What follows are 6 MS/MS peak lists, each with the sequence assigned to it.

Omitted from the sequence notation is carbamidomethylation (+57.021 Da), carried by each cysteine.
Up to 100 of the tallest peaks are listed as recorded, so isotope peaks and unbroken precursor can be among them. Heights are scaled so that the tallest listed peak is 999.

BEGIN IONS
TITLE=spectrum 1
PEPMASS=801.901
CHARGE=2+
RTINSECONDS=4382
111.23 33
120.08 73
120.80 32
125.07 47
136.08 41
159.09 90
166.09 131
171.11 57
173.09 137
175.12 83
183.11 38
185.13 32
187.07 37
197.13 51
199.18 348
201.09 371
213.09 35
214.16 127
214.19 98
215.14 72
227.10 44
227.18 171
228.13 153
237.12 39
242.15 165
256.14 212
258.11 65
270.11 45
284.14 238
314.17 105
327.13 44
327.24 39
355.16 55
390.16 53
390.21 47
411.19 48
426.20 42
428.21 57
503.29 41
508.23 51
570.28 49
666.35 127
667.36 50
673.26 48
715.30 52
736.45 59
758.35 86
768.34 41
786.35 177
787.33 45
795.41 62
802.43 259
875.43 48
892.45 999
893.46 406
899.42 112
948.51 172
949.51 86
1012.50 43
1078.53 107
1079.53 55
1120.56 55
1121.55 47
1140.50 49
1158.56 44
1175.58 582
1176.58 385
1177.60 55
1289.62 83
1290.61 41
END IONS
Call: AELNPWPEYINTR (prob. 0.99)
Measured neutral mass: 1601.787 Da
Ion assignments:
- 136.08: immonium Y
- 159.09: immonium W
- 173.09: a2
- 175.12: y1
- 201.09: b2
- 227.10: internal-PE
- 228.13: internal-LN
- 256.14: internal-PW-CO
- 284.14: internal-PW
- 314.17: b3
- 390.16: internal-PEY
- 390.21: y3
- 411.19: b4-NH3
- 428.21: b4
- 503.29: y4
- 508.23: b5-NH3
- 666.35: y5
- 667.36: y5+i
- 795.41: y6
- 875.43: y7-NH3
- 892.45: y7
- 893.46: y7+i
- 1078.53: y8
- 1079.53: y8+i
- 1158.56: y9-NH3
- 1175.58: y9
- 1176.58: y9+i
- 1177.60: y9+2i
- 1289.62: y10

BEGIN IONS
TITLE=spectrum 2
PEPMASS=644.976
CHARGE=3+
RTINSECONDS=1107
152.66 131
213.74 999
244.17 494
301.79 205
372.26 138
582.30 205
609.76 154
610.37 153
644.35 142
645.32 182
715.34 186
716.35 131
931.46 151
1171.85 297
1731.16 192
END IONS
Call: REGKEDEASTDVDEKPK (prob. 0.90)
From protein: Monocarboxylate transporter 1 (Slc16a1, P53986)
Protein positions: 453-469
Measured neutral mass: 1931.906 Da
Ion assignments:
- 244.17: y2
- 372.26: y3
- 582.30: b5-H2O
- 609.76: b11²⁺
- 715.34: b6
- 931.46: y8

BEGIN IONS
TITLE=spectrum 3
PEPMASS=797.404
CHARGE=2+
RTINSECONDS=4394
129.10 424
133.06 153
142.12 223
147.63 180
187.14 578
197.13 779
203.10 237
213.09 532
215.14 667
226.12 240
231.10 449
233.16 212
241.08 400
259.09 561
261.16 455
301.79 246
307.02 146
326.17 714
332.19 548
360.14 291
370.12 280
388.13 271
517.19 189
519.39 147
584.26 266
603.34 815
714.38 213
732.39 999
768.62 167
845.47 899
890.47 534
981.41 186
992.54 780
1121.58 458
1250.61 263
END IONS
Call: LTEEEFIEGTLANK (prob. 0.99)
From protein: Recoverin (Rcvrn, P34057)
Protein positions: 167-180
Measured neutral mass: 1592.793 Da
Ion assignments:
- 129.10: y1-H2O
- 187.14: a2
- 197.13: b2-H2O
- 203.10: internal-TE-CO
- 213.09: internal-TE-H2O
- 215.14: b2
- 231.10: internal-TE
- 241.08: internal-EE-H2O
- 259.09: internal-EE
- 261.16: y2
- 326.17: b3-H2O
- 332.19: y3
- 360.14: internal-TEE
- 370.12: internal-EEE-H2O
- 388.13: internal-EEE
- 584.26: b5-H2O
- 603.34: y6
- 714.38: y7-H2O
- 732.39: y7
- 845.47: y8
- 992.54: y9
- 1121.58: y10
- 1250.61: y11

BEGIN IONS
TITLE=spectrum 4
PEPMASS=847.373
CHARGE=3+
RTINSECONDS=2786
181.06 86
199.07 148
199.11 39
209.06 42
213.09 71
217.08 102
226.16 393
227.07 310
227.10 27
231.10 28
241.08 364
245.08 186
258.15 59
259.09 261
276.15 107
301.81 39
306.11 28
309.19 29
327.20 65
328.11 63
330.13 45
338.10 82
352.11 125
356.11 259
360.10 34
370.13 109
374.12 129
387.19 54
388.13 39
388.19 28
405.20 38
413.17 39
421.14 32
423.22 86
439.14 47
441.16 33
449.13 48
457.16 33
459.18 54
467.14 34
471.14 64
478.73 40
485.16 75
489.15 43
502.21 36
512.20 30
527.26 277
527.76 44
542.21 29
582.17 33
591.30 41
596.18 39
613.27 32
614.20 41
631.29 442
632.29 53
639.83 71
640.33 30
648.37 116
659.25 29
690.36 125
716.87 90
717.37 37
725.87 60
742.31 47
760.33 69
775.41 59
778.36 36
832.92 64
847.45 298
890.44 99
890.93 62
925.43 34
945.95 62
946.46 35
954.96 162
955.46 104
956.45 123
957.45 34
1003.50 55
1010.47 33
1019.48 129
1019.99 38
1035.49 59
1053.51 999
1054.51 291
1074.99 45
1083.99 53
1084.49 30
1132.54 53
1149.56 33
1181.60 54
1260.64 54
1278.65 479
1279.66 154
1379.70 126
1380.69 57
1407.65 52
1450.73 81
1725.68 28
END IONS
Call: EDEEEEDDVATPKPPVEPEEEK (prob. 0.99)
From protein: Cytoplasmic dynein 1 intermediate chain 2 (Dync1i2, O88487)
Protein positions: 144-165
Measured neutral mass: 2539.097 Da
Ion assignments:
- 199.11: internal-TP
- 217.08: a2
- 226.16: internal-PK
- 227.07: b2-H2O
- 227.10: internal-EP
- 231.10: internal-EE-CO
- 241.08: internal-EE-H2O
- 245.08: b2
- 258.15: y2-H2O
- 259.09: internal-EE
- 276.15: y2
- 309.19: internal-TPK-H2O
- 327.20: internal-TPK
- 330.13: internal-DDV
- 356.11: b3-H2O
- 360.10: internal-EDD
- 370.13: internal-EEE-H2O
- 374.12: b3
- 387.19: y3-H2O
- 388.13: internal-EEE
- 388.19: y3-H2O+i
- 405.20: y3
- 423.22: internal-PPVE
- 459.18: internal-EDDV
- 478.73: y8²⁺
- 485.16: b4-H2O
- 489.15: internal-EEDD
- 527.26: y9²⁺
- 527.76: y9²⁺+i
- 591.30: y10²⁺
- 631.29: y5
- 632.29: y5+i
- 639.83: y11²⁺
- 640.33: y11²⁺+i
- 648.37: internal-PKPPVE
- 690.36: y12²⁺
- 716.87: y13-H2O²⁺
- 717.37: y13-H2O²⁺+i
- 725.87: y13²⁺
- 760.33: y6
- 775.41: y14²⁺
- 832.92: y15²⁺
- 890.44: y16²⁺
- 945.95: y17-H2O²⁺
- 946.46: y17-H2O²⁺+i
- 954.96: y17²⁺
- 955.46: y17²⁺+i
- 956.45: y8
- 957.45: y8+i
- 1010.47: y18-H2O²⁺
- 1019.48: y18²⁺
- 1019.99: y18²⁺+i
- 1035.49: y9-H2O
- 1053.51: y9
- 1054.51: y9+i
- 1074.99: y19-H2O²⁺
- 1083.99: y19²⁺
- 1084.49: y19²⁺+i
- 1181.60: y10
- 1260.64: y11-H2O
- 1278.65: y11
- 1279.66: y11+i
- 1379.70: y12
- 1380.69: y12+i
- 1450.73: y13

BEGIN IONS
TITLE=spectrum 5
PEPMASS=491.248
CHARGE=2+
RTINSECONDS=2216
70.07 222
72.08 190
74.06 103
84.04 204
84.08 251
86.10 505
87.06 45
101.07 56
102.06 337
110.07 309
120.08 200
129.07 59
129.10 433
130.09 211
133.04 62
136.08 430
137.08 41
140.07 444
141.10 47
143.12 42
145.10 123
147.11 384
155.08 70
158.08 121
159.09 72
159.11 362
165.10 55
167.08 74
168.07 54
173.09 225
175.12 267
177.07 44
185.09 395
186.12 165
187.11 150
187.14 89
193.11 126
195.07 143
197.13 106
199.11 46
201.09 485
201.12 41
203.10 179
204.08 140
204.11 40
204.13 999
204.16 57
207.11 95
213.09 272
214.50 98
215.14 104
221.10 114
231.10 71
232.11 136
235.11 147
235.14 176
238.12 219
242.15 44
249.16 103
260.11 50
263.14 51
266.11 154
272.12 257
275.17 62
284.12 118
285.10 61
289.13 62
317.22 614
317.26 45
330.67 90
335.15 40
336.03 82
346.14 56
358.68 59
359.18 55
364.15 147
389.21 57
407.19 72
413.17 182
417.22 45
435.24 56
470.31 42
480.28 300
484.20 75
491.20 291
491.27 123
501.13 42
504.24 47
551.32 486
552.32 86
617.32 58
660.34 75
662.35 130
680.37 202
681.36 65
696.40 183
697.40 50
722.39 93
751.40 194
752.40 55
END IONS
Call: ETAEAYLGK (prob. 0.99)
Measured neutral mass: 980.481 Da
Ion assignments:
- 74.06: immonium T
- 84.04: immonium E-H2O
- 84.08: immonium K-NH3
- 86.10: immonium L/I
- 102.06: a1
- 129.10: y1-H2O
- 130.09: y1-NH3
- 136.08: immonium Y
- 137.08: immonium Y+i
- 147.11: y1
- 186.12: y2-H2O
- 187.11: y2-NH3
- 203.10: a2
- 204.13: y2
- 213.09: b2-H2O
- 231.10: b2
- 272.12: internal-AEA
- 284.12: b3-H2O
- 317.22: y3
- 346.14: internal-EAY-H2O
- 364.15: internal-EAY
- 413.17: b4-H2O
- 480.28: y4
- 484.20: b5-H2O
- 551.32: y5
- 552.32: y5+i
- 662.35: y6-H2O
- 680.37: y6
- 751.40: y7

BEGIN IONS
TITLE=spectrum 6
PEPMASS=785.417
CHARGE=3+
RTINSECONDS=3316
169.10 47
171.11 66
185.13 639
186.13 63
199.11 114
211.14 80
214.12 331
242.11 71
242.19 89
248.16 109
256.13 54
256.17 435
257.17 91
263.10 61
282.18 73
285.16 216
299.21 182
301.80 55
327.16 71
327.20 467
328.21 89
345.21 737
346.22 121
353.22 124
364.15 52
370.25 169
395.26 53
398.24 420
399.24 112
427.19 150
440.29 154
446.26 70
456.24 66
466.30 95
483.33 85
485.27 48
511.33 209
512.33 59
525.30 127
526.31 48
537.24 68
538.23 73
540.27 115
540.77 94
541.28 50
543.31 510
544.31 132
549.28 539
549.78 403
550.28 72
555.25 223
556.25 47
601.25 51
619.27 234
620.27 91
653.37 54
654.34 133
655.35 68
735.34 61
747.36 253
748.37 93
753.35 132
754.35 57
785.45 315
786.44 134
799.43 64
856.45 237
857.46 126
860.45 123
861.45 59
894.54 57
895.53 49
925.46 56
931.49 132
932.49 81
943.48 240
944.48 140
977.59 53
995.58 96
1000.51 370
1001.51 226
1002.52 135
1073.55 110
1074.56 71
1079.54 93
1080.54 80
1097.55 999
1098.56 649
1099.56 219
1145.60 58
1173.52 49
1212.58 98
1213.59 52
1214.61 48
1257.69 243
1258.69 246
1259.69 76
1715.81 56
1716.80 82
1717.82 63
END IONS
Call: LAAAALKPSATFDPGSGQQPTPTK (prob. 0.99)
From protein: Zinc finger protein castor homolog 1 (Casz1, Q9CWL2)
Protein positions: 881-904
Measured neutral mass: 2353.229 Da
Ion assignments:
- 171.11: internal-PT-CO
- 185.13: b2
- 186.13: b2+i
- 199.11: internal-PT
- 214.12: internal-AAA
- 242.11: internal-PGS
- 242.19: internal-LK
- 248.16: y2
- 256.17: b3
- 257.17: b3+i
- 263.10: internal-FD
- 285.16: internal-AAAA
- 299.21: a4
- 327.16: internal-QPT
- 327.20: b4
- 328.21: b4+i
- 345.21: y3
- 346.22: y3+i
- 364.15: internal-TFD
- 370.25: a5
- 398.24: b5
- 399.24: b5+i
- 446.26: y4
- 483.33: a6
- 511.33: b6
- 512.33: b6+i
- 525.30: y5-H2O
- 526.31: y5-H2O+i
- 543.31: y5
- 544.31: y5+i
- 549.28: y11²⁺
- 549.78: y11²⁺+i
- 550.28: y11²⁺+2i
- 555.25: internal-PGSGQQ
- 556.25: internal-PGSGQQ+i
- 619.27: internal-PSATFD
- 620.27: internal-PSATFD+i
- 653.37: y6-H2O
- 654.34: y6-NH3
- 655.35: y6-NH3+i
- 799.43: y7
- 856.45: y8
- 857.46: y8+i
- 894.54: b10
- 943.48: y9
- 944.48: y9+i
- 977.59: b11-H2O
- 995.58: b11
- 1000.51: y10
- 1001.51: y10+i
- 1002.52: y10+2i
- 1079.54: y11-H2O
- 1080.54: y11-H2O+i
- 1097.55: y11
- 1098.56: y11+i
- 1099.56: y11+2i
- 1212.58: y12
- 1257.69: b13
- 1258.69: b13+i
- 1259.69: b13+2i
- 1715.81: y17
- 1716.80: y17+i
- 1717.82: y17+2i

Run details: The study's record names Bos taurus and Mus musculus. Proteolysis: trypsin. Data were collected with HCD fragmentation on Q Exactive HF.